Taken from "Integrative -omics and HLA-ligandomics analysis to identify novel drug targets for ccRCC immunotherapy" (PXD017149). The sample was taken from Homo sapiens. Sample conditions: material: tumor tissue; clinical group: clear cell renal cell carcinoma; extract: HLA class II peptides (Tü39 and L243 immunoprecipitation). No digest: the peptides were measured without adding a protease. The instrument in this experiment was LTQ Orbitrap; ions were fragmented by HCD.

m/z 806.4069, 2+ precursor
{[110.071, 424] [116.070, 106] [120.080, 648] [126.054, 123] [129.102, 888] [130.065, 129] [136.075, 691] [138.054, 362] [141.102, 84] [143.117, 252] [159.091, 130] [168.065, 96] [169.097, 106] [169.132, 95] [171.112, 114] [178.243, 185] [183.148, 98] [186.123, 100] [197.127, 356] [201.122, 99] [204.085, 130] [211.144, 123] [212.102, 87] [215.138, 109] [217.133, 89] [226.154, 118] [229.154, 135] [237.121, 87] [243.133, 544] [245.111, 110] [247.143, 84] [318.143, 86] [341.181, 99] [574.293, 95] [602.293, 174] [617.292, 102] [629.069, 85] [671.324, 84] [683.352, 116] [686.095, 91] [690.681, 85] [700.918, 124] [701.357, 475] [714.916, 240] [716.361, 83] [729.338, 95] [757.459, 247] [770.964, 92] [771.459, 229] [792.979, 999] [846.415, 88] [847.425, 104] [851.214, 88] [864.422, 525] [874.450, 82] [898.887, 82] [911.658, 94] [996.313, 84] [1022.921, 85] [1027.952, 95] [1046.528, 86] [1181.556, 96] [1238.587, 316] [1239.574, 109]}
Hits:
  TYSIHVYPGYGIEI, 90%
PTMs: none; Elemental formula: C77H110N16O22; Monoisotopic mass: 1610.7981 Da; Precursor error: +0.7 ppm; Matched intensity: 31%; Bond coverage: 6 of 13; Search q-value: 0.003; Organism: Homo sapiens; Measured neutral mass: 1610.799 Da
Explained peaks:
574.29 → y(10)++
602.29 → b(5)
701.36 → b(6)
864.42 → b(7)
1181.56 → b(10)
1238.59 → b(11)
243.13 → y(2)-H2O
683.35 → b(6)-H2O
846.42 → b(7)-H2O
237.12 → a(2)
318.14 → int(YPG)
617.29 → int(PGYGIE)
110.07 → imm(H)
136.08 → imm(Y)